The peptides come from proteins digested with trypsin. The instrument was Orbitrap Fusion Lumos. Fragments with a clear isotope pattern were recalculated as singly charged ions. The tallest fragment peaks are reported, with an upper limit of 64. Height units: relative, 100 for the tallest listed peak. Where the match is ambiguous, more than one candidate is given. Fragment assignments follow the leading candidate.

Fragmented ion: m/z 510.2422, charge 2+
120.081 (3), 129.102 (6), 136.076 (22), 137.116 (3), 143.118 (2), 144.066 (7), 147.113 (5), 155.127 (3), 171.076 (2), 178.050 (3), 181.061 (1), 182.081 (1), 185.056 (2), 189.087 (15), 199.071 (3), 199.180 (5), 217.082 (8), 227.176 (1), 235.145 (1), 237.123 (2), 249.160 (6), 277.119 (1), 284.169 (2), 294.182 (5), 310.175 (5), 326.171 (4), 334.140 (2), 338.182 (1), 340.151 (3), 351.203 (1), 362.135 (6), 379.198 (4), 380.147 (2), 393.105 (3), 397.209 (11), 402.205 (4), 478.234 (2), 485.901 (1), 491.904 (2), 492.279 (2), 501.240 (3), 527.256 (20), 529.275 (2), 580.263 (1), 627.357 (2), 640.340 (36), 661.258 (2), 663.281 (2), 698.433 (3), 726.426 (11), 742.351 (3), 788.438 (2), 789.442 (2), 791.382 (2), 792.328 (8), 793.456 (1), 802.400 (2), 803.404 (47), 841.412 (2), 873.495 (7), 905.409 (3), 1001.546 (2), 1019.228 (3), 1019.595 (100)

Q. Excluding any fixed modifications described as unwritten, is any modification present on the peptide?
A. Yes, it carries a heavy SILAC label on K8.

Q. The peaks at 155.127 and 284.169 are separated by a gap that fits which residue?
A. The gap amounts to 129.042; the matching residue is glutamate (E) at residue mass 129.043.

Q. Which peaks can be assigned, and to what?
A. y1 at 155.127, y2 at 284.169, y4 at 527.256, y5 at 640.340, y6 at 803.404, y6++ at 402.205, b2 at 217.082, b3 at 380.147, y1-H2O at 137.116, b2-H2O at 199.071, b3-H2O at 362.135, a2 at 189.087, p-H2O++ at 501.240, imm. Y at 136.076

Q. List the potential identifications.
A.
1. DTYIENEK(+8) (prob. 0.98)

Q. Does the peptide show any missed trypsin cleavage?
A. Missed sites: 0.

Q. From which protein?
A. Dolichyl-diphosphooligosaccharide--protein glycosyltransferase subunit 1 (RPN1, P04843), residues 580 to 587.